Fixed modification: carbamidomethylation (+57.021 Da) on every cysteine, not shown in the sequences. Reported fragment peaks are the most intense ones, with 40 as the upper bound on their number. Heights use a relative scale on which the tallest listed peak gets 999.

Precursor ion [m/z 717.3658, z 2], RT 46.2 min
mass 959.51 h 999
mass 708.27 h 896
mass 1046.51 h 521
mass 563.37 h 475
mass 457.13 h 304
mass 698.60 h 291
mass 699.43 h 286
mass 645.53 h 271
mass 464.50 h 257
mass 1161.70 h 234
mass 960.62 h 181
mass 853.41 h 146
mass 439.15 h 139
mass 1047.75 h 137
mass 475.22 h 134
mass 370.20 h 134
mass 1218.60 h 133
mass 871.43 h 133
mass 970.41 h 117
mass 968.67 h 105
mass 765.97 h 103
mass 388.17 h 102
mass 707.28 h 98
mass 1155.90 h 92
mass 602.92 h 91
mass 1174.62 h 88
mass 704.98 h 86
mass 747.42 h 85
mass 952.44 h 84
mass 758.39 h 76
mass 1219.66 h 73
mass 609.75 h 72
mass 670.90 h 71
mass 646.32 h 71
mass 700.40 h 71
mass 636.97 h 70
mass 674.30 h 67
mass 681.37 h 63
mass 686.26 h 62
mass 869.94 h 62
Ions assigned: y4 at 464.50, y5 +V at 563.37, y7 +AI at 747.42, y9 +PD at 959.51, y10 +S at 1046.51, y11 +N[Deamidated] at 1161.70, y12 +G at 1218.60, y12++ at 609.75, y13++ +A at 645.53, y14++ +G at 674.30, b5 at 388.17, b6 +S at 475.22, b9 +PDA at 758.39, b10 +I at 871.43, b11 +V at 970.41, b13 +GF at 1174.62, b5-H2O at 370.20, b6-H2O at 457.13, b10-H2O at 853.41, b11-H2O at 952.44, p-H2O++ at 708.27, y9 isotope at 960.62, y12 isotope at 1219.66
Leading candidate: SGAGN[Deamidated]SPDAIVGFIK [0.98]
Elemental formula: C63H100N16O22 | Calculated mass: 1432.7198 Da | Backbone bonds with an ion: 11 of 14

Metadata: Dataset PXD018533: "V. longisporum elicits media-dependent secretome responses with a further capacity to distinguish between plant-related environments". Sample species: Verticillium longisporum. The sample: strain: Vl43; material: culture supernatant (exoproteome); medium: simulated xylem medium; time: 4 days in test medium after 4 days pre-culture. Protein cleavage by trypsin. Fragmentation: CID; instrument: LTQ Orbitrap Velos. Fragment m/z values are accurate only to about 0.5.